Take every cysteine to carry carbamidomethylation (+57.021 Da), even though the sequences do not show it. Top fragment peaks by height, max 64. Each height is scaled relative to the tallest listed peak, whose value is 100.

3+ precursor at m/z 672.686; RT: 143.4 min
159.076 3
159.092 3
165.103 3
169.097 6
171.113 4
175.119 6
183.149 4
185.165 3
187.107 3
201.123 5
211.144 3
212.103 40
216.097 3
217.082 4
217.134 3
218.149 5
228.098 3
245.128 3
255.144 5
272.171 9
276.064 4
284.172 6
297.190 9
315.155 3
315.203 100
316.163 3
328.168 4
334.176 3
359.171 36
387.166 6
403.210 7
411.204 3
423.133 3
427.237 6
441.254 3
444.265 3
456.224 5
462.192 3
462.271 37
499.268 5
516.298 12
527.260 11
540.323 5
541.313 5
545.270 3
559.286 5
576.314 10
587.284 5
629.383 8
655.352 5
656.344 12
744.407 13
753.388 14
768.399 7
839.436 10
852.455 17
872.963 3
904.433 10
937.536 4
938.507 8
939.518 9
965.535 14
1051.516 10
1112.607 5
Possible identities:
1. VGDLRPDVIFCDILMPR	secure, 99%
Formula: C89H146N24O25S2
Share of listed intensity explained: 26%
Bonds covered: 12 of 16
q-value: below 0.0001
From protein: Type IV pilus response regulator PilG (pilG, Q1LQM1)
Protein's organism: Cupriavidus metallidurans
Precursor neutral mass: 2015.036 Da
Order taken from the database: V1-D3, L4-R5, P6-D7
Peaks accounted for: 175.119 -> y1 | 272.171 -> y2 | 403.210 -> y3 | 516.298 -> y4 | 629.383 -> y5 | 744.407 -> y6 | 904.433 -> y7 | 1051.516 -> y8 | 872.963 -> y14 2+ | 541.313 -> b5 | 753.388 -> b7 | 852.455 -> b8 | 965.535 -> b9 | 1112.607 -> b10 | 255.144 -> y2-NH3 | 499.268 -> y4-NH3 | 423.133 -> internal FCD
Likely also present: LPMVVLTNAYSASASEIVAGALQDHK (4+), giving 211.144 -> b2 | 284.172 -> y2 | 441.254 -> b4 | 527.260 -> y4 | 540.323 -> b5 | 768.399 -> y7 | 839.436 -> y8 | 938.507 -> y9

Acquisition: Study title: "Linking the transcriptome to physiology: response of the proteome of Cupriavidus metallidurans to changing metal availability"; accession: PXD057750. The sample material stems from Cupriavidus metallidurans CH34. Sample conditions: medium: Tris-buffered mineral salt medium with sodium gluconate. The enzyme used for digestion was trypsin. Note that the data were acquired on Orbitrap Exploris 480 with HCD fragmentation.